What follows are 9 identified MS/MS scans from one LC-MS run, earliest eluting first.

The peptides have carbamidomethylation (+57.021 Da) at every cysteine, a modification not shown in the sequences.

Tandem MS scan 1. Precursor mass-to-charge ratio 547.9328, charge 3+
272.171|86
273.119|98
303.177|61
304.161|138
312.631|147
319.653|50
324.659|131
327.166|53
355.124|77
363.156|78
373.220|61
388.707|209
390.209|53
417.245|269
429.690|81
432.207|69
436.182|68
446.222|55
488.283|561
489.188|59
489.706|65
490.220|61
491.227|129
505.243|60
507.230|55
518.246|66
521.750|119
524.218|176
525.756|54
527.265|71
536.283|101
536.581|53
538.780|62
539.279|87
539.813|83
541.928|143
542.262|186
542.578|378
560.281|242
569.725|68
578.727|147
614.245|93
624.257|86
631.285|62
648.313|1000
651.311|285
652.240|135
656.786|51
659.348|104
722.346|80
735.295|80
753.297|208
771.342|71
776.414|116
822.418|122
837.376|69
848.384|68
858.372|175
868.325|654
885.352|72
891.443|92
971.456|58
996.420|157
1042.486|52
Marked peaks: {"542.262": "precursor-NH3+++", "858.372": "y7", "541.928": "precursor-H2O+++", "521.750": "y9++", "429.690": "y7++", "771.342": "y6", "527.265": "y4", "971.456": "y8", "390.209": "y3", "327.166": "b6-H2O++", "1042.486": "y9", "319.653": "y5-H2O++"}
Likeliest peptide: EKDNIALSDEHNTR (confidence 0.90)
Elemental formula: C66H108N22O27 | Calculated monoisotopic mass: 1640.7754 Da | Cleavages seen: 6 of 13
Probable co-eluting peptide: GDRCYTDKCAIER, 3+, precursor 548.58. Ions: y2 304.161, y3 417.245, y4 488.283, b4 489.188, y5 648.313, b6 753.297, y6 776.414, b7 868.325, b8 996.420

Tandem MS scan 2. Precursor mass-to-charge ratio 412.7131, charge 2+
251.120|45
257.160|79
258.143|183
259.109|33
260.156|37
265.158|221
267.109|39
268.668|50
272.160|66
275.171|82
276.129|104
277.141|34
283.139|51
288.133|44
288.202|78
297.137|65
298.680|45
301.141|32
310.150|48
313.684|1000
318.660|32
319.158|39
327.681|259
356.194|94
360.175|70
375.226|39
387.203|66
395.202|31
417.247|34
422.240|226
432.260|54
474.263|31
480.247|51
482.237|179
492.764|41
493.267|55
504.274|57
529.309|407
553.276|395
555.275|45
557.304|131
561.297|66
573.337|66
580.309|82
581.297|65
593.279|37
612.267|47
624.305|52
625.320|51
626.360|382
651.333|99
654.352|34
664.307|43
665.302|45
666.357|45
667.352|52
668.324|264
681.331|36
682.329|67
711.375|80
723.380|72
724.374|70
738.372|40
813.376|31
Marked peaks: {"553.276": "y5", "482.237": "y4", "723.380": "y7", "272.160": "b3", "666.357": "y6", "277.141": "y5++"}
Likeliest peptide: TGLAGYSR (confidence 0.90)
Elemental formula: C35H57N11O12 | Calculated monoisotopic mass: 823.4188 Da | Cleavages seen: 4 of 7

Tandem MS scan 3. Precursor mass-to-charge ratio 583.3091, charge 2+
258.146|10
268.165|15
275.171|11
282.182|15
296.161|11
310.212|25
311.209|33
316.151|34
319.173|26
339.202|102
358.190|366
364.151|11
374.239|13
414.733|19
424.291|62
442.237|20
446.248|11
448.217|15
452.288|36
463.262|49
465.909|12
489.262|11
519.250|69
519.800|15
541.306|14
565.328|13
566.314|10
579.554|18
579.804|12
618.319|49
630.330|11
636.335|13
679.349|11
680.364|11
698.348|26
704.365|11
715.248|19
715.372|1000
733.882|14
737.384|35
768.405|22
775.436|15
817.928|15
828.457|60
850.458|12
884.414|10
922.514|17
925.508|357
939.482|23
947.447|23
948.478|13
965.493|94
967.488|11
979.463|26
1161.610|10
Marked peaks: {"965.493": "y8", "618.319": "y5-H2O", "737.384": "y6", "316.151": "b3", "948.478": "y8-NH3", "374.239": "y3", "636.335": "y5", "850.458": "y7", "275.171": "y2", "489.262": "y4", "258.146": "y2-NH3"}
Likeliest peptide: TVDLTFDVQK (confidence 0.90)
Elemental formula: C52H84N12O18 | Calculated monoisotopic mass: 1164.6027 Da | Cleavages seen: 7 of 9

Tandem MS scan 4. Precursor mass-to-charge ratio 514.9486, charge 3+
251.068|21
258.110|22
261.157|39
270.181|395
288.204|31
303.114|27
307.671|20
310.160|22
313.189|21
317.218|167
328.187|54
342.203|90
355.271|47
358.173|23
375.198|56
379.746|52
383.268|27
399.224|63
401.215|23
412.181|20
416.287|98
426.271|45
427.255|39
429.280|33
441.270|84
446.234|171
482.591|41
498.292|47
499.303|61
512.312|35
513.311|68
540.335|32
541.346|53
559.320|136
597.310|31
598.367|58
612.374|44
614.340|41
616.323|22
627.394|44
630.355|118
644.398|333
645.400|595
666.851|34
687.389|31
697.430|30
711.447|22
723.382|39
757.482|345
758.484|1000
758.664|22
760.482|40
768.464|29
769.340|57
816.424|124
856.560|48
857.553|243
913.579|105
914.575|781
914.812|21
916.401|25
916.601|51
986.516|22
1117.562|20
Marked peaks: {"446.234": "y4", "559.320": "y5", "816.424": "y8", "630.355": "y6", "375.198": "y3", "426.271": "b4", "614.340": "b6", "261.157": "y2", "597.310": "b6-NH3", "358.173": "y3-NH3", "986.516": "y10", "1117.562": "y11"}
Likeliest peptide: IVVNMGLGEALANNK (confidence 0.90)
Elemental formula: C66H115N19O21S | Calculated monoisotopic mass: 1541.8236 Da | Cleavages seen: 9 of 14

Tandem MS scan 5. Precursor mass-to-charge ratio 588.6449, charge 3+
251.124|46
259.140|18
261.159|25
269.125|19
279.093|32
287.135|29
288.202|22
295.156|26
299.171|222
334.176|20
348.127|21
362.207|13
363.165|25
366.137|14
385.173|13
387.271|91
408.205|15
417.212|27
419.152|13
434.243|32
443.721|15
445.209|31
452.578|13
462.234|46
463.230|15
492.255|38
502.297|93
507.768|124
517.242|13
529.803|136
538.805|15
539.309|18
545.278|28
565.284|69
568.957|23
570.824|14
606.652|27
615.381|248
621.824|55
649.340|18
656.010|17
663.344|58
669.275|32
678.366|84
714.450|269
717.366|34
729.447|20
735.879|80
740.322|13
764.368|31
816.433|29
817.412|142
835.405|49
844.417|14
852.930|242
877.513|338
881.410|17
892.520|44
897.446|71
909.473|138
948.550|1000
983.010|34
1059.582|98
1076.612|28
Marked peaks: {"835.405": "y7", "492.255": "b5", "717.366": "b7", "764.368": "y6", "816.433": "b8", "295.156": "b6++", "649.340": "y5"}
Likeliest peptide: SHPAVPQVLADFAQQR (confidence 0.90)
Elemental formula: C78H122N24O23 | Calculated monoisotopic mass: 1762.9115 Da | Cleavages seen: 7 of 15
Probable co-eluting peptide: VQAYVLDVLR, 2+, precursor 588.34. Ions: y2 288.202, b3 299.171, y3 387.271, b4 462.234, y4 502.297, y5 615.381, y6 714.450, y7 877.513, y8 948.550, y9 1076.612

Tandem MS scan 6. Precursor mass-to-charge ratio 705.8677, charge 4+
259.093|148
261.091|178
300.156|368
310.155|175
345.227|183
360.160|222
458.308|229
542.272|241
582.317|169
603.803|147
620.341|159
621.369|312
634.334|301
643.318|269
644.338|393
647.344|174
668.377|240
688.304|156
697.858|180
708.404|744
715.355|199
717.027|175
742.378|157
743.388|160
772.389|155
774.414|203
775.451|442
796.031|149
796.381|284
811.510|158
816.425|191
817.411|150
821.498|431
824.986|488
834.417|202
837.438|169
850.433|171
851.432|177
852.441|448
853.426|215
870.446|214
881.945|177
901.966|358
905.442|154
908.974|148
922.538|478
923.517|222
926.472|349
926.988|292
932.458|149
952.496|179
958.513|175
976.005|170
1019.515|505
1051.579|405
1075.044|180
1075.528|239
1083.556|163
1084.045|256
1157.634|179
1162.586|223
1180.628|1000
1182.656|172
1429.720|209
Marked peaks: {"1019.515": "y19++", "852.441": "b8-H2O", "300.156": "int. ELG", "926.472": "y17++", "643.318": "y5", "542.272": "b5", "853.426": "b8-NH3", "870.446": "b8", "1429.720": "y13", "834.417": "y15++", "715.355": "y13++", "1075.044": "y20-NH3++", "952.496": "b9-NH3", "958.513": "b19++", "976.005": "y18++", "1083.556": "y20++", "742.378": "y6", "905.442": "y7"}
Likeliest peptide: IELGEIQSVLATHPAVADAYVTTHER (confidence 0.90)
Elemental formula: C124H198N34O41 | Calculated monoisotopic mass: 2819.4454 Da | Cleavages seen: 10 of 25

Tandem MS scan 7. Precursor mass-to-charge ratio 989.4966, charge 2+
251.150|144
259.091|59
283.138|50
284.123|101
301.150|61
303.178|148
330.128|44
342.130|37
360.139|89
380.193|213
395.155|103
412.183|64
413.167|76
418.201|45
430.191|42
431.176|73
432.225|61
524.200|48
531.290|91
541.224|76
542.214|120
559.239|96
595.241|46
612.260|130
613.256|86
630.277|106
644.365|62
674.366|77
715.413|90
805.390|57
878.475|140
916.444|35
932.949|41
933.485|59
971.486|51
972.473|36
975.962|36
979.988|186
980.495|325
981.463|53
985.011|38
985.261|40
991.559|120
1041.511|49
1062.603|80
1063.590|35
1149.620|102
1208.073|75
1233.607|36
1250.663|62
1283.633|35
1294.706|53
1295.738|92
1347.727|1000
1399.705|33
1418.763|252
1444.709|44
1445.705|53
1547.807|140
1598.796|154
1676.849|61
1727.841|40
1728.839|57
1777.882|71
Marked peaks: {"1347.727": "y13", "980.495": "precursor-NH3++", "1418.763": "y14", "979.988": "precursor-H2O++", "303.178": "y3", "878.475": "y8", "1547.807": "y15", "612.260": "b6-H2O", "542.214": "b5-NH3", "991.559": "y9", "630.277": "b6", "1149.620": "y11", "284.123": "b3-NH3", "559.239": "b5", "531.290": "y5", "715.413": "y7", "360.139": "int. TEE", "613.256": "b6-NH3", "1062.603": "y10", "674.366": "y13++", "541.224": "b5-H2O", "413.167": "b4-NH3", "431.176": "int. ATEE", "1777.882": "y17", "412.183": "b4-H2O", "644.365": "y6", "1250.663": "y12", "301.150": "b3", "1676.849": "y16", "259.091": "int. EE", "283.138": "b3-H2O", "418.201": "y4", "330.128": "int. EEA", "430.191": "b4", "342.130": "int. TEE-H2O", "916.444": "y18-NH3++"}
Likeliest peptide: QATEEAPTSALYAILDGAR picked at isotope +1 (confidence 0.90)
Elemental formula: C85H137N23O31 | Calculated monoisotopic mass: 1975.9851 Da | Cleavages seen: 15 of 18
Probable co-eluting peptide: IHEPFALEYDLAFPGMK, 2+, precursor 989.49. Ions: b2 251.150, b3 380.193, y4 432.225, y9 1041.511, y11 1283.633, y14 1598.796, y15 1727.841

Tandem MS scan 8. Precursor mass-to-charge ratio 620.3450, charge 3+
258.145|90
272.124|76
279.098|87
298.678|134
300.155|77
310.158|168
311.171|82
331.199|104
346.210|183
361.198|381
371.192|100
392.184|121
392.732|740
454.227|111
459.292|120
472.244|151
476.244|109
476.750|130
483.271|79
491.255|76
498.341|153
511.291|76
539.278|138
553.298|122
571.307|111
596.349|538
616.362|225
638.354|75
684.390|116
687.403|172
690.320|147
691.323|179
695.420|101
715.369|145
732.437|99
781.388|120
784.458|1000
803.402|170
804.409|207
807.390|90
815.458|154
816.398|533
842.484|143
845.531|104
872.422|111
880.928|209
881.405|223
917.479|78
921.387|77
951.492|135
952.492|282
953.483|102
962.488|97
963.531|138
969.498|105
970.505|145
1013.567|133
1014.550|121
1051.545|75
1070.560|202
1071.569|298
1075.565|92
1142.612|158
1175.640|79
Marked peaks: {"784.458": "y8", "392.732": "y8++", "616.362": "y6", "687.403": "y7", "472.244": "b5", "553.298": "b6-H2O", "392.184": "int. LYD", "684.390": "b7", "454.227": "b5-H2O", "571.307": "b6", "371.192": "int. GDVV", "962.488": "b9", "1075.565": "b10", "258.145": "b3", "1175.640": "y11", "300.155": "int. EGL", "272.124": "int. GDV"}
Likeliest peptide: SLGDVVLYDIPAAEGLVK (confidence 0.90)
Elemental formula: C85H139N19O27 | Calculated monoisotopic mass: 1858.0088 Da | Cleavages seen: 8 of 17

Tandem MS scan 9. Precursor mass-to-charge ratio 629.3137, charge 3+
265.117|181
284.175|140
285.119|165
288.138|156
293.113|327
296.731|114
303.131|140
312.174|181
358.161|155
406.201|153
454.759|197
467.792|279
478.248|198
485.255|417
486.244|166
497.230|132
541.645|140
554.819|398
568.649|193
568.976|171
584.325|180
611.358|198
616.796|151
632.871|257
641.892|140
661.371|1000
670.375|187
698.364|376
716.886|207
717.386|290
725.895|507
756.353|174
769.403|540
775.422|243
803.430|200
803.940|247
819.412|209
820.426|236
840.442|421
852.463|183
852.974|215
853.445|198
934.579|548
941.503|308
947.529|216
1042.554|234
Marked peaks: {"769.403": "y6", "840.442": "y7", "485.255": "y3", "698.364": "y5", "941.503": "y8", "1042.554": "y9", "584.325": "y4", "756.353": "b7-NH3", "285.119": "b3-H2O", "358.161": "int. LED", "303.131": "b3"}
Likeliest peptide: SNTLEDIATTAANVYFR (confidence 0.90)
Elemental formula: C82H128N22O29 | Calculated monoisotopic mass: 1884.9218 Da | Cleavages seen: 8 of 16

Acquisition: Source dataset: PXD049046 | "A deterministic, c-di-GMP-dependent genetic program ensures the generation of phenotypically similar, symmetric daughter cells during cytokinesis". The biological material was derived from Myxococcus xanthus. The proteins had been digested by trypsin. MS instrument: Orbitrap Exploris 480 | fragmentation: HCD.